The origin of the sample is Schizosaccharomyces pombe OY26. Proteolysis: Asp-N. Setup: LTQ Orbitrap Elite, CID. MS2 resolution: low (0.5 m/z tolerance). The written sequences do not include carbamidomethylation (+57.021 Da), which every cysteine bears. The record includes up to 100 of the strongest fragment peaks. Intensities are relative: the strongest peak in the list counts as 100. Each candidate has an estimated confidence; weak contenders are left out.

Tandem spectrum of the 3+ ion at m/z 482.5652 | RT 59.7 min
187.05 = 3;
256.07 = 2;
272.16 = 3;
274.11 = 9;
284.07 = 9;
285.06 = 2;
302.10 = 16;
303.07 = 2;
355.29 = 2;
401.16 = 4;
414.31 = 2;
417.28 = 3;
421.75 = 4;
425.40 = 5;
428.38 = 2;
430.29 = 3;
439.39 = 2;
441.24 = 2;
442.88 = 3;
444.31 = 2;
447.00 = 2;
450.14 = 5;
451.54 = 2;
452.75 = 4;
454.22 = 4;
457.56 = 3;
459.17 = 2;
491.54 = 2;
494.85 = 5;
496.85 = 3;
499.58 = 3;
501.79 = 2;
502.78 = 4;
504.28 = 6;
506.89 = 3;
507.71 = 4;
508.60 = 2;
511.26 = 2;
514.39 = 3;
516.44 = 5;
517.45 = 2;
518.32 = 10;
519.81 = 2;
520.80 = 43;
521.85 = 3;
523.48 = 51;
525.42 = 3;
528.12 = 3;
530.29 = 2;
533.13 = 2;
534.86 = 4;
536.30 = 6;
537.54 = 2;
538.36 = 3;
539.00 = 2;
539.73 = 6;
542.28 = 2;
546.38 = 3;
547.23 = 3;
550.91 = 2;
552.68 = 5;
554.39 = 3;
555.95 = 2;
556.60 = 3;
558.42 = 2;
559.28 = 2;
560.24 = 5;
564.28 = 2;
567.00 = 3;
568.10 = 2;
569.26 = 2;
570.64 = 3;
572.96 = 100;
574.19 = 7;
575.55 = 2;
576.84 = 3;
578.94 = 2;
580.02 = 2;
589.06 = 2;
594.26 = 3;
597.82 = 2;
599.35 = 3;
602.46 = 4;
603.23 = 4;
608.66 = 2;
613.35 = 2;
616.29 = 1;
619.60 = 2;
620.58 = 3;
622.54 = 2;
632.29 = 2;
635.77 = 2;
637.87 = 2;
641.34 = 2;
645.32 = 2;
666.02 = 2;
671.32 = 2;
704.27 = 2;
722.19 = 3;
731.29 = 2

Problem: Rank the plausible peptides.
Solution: DWVGEQGAGHYVK
Chance of being right: 0.99

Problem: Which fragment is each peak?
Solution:
mz,ion
546.38,y_4
523.48,y_10++
572.96,y_11++
302.10,b_2
401.16,b_3
284.07,b_2-H2O
274.11,a_2

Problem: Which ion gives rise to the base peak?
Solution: The ion y_11++ gives the peak at m/z 572.96; it corresponds to the last 11 residues (VGEQGAGHYVK), charge 2+.

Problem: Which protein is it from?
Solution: 6-phosphogluconate dehydrogenase, decarboxylating (SPBC660.16, P78812), residues 175 to 187.